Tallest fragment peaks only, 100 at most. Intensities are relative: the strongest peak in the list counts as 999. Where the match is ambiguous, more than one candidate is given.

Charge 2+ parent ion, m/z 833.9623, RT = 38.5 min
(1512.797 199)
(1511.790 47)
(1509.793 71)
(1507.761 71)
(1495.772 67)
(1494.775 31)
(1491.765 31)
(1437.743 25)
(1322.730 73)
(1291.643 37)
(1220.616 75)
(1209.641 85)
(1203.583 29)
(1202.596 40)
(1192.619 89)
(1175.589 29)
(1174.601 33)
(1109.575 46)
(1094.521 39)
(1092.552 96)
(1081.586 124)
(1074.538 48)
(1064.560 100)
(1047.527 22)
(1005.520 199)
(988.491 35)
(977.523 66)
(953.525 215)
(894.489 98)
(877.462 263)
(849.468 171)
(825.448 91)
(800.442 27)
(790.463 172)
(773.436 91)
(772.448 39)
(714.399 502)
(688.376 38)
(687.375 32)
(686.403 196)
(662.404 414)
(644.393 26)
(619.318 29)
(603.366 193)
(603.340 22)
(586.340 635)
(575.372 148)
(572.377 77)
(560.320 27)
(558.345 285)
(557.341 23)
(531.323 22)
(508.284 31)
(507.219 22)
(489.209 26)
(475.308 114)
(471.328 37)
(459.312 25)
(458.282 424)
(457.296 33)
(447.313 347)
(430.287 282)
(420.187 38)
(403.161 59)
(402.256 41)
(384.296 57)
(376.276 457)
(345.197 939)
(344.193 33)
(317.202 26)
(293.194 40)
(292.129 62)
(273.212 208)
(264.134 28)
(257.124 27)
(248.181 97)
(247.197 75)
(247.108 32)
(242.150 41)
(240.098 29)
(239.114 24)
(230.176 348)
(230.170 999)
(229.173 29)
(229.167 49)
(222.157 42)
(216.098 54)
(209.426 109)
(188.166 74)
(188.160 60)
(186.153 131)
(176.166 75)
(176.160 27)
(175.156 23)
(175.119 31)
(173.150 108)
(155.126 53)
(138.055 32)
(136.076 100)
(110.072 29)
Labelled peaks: y_1 +K[+229.1629] at 376.28 | y_2 +A at 447.31 | y_3 +Q at 575.37 | y_4 +S at 662.40 | y_5 +Q at 790.46 | y_6 +Y at 953.53 | y_7 +Q at 1081.59 | y_8 +Q at 1209.64 | y_9 +L at 1322.73 | b_1 +[+229.1629]-D at 345.20 | b_2 +L at 458.28 | b_3 +Q at 586.34 | b_4 +Q at 714.40 | b_5 +Y at 877.46 | b_6 +Q at 1005.52 | b_7 +S at 1092.55 | b_8 +Q at 1220.62 | b_9 +A at 1291.64 | y_4-H2O at 644.39 | y_5-H2O at 772.45 | y_5-NH3 at 773.44 | y_7-NH3 at 1064.56 | y_8-NH3 at 1192.62 | b_6-NH3 at 988.49 | b_7-H2O at 1074.54 | b_8-H2O at 1202.60 | b_8-NH3 at 1203.58 | a_1 at 317.20 | a_2 at 430.29 | a_3 at 558.35 | a_4 at 686.40 | a_5 at 849.47 | a_6 at 977.52 | p-NH3 2+ at 825.45 | QS internal at 216.10 | LQ internal at 242.15 | QQ internal at 257.12 | QY-CO internal at 264.13 | QY internal at 292.13 | QQY internal at 420.19 | QYQS internal at 507.22 | immonium Y at 136.08 | cleaved tag at 230.17
Sequences that fit:
#1 [+229.1629]-DLQQYQSQAK[+229.1629], 0.99
Mods: a TMT 6/10/11-plex tag on the N-terminus and a TMT 6/10/11-plex tag on K10 | Chemical formula: C67[13C]8H121N17[15N]2O23 | Calculated mass: 1665.9092 Da | Explained intensity: 70% | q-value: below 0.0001 | Protein: Vesicle-trafficking protein SEC22b (SEC22B, O75396) | Protein positions: 29-38 | Organism: Homo sapiens | Observed mass: 1665.910 Da | Order taken from the database: none

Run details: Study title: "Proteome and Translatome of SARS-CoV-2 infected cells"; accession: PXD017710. Biological source: Homo sapiens. Experimental condition: run type: fraction series; material: cells; fraction: 4. Proteins were cut into peptides with trypsin. Mass spectrometer: Q Exactive HF. Fragmentation method: HCD.